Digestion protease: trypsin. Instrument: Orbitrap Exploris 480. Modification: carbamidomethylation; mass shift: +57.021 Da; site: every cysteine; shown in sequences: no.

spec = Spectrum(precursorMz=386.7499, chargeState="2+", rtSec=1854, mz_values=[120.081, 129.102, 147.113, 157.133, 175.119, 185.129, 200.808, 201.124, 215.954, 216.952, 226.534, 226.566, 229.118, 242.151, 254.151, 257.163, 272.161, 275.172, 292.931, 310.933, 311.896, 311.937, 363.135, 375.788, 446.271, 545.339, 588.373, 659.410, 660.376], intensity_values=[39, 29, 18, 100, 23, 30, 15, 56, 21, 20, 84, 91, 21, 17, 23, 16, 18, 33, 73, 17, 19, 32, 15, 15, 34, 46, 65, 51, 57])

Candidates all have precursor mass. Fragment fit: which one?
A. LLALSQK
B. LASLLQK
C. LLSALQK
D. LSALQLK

The answer is B. The b and y ions that match come to 3 for A, 6 for B, 3 for C and 4 for D.

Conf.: 0.95
Fragment ions: 147.11 -> y1; 275.17 -> y2; 588.37 -> y5; 659.41 -> y6; 185.13 -> b2; 272.16 -> b3; 129.10 -> y1-H2O; 257.16 -> y2-H2O; 254.15 -> b3-H2O; 157.13 -> a2